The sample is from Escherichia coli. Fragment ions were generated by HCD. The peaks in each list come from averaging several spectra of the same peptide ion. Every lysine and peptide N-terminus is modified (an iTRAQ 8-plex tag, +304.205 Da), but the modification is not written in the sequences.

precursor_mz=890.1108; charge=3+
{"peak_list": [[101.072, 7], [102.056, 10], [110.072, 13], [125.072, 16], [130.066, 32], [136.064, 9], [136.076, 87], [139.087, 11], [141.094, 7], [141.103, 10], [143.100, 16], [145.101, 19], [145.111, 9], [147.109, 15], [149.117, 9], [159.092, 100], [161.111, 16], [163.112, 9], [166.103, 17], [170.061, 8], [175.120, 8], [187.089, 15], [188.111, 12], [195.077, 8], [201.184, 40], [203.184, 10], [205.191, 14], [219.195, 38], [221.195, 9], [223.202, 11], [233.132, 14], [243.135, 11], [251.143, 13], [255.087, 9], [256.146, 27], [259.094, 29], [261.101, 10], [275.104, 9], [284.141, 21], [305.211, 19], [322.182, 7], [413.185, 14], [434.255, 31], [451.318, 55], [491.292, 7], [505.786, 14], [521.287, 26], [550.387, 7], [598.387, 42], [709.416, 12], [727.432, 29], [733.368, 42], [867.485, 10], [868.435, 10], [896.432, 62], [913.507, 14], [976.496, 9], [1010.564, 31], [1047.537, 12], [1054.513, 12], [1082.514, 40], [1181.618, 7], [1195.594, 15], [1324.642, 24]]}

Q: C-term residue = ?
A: That is lysine (K).

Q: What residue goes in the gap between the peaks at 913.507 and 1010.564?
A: Spacing 97.057 -> proline (P), residue mass 97.053.

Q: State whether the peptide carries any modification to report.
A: No, there is none to report.

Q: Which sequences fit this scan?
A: ESPDYWLEYGNPWEFK
Reliability: very high, 99%

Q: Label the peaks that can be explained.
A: immonium E at 102.056, immonium Y at 136.076, immonium W at 159.092, internal LE at 243.135, internal PW-CO at 256.146, internal PW at 284.141, whole tag at 305.211, internal PWE at 413.185, b1+ at 434.255, y1+ at 451.318, y5++ at 505.786, b2+ at 521.287, y2+ at 598.387, y3-H2O+ at 709.416, y3+ at 727.432, b4+ at 733.368, a5+ at 868.435, b5+ at 896.432, y4+ at 913.507, y5+ at 1010.564, a6+ at 1054.513, b6+ at 1082.514, y7+ at 1181.618, b7+ at 1195.594, b8+ at 1324.642

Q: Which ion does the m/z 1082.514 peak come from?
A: The ion b6+ gives the peak at m/z 1082.514; it corresponds to the first 6 residues (ESPDYW), charge 1+.

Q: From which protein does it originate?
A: Glycogen phosphorylase (glgP, P0AC86), residues 167 to 182.

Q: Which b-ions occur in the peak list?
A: b1, b2, b4, b5, b6, b7 and b8.

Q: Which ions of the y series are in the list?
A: y1, y2, y3, y4, y5 and y7.